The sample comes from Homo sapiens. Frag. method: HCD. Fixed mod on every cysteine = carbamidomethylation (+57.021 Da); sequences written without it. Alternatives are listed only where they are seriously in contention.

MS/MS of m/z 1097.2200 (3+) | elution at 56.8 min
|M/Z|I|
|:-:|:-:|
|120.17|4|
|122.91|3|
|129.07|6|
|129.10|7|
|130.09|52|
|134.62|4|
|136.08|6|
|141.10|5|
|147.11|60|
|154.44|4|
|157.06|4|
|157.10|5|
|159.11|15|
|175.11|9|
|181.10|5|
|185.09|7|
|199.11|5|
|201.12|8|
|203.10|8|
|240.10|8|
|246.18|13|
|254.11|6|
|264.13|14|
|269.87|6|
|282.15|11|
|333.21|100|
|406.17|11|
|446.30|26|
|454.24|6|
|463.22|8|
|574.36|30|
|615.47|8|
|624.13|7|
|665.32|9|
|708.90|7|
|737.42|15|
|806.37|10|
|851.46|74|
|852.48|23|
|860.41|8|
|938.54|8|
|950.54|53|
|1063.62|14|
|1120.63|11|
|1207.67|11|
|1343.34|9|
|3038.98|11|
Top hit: TTPTTYIDDITVTTSVEQDSGLVNYQISVK at M+1, probability 0.85; or something else, probability 0.15
Molecular formula: C143H230N34O54; Explained intensity: 75%; Protein match: Beta-glucuronidase (GUSB, P08236); Species: Homo sapiens; Neutral mass: 3288.638 Da (M+1 peak); Stretches of unproven order: P3-Y6, I7-D19
Assigned peaks: y3 333.21, y7 851.46, y1 147.11, y8 950.54, y1-NH3 130.09, y5 574.36, y4 446.30, y6 737.42, y9 1063.62, y2 246.18, int. NYQ 406.17, y10 1120.63, y11 1207.67, b3-H2O 282.15, b6 665.32, a2 175.11, int. PTTY 463.22, int. TV 201.12, b2 203.10, y1-H2O 129.10, b2-H2O 185.09, immonium Y 136.08, int. TP-H2O 181.10, int. TP 199.11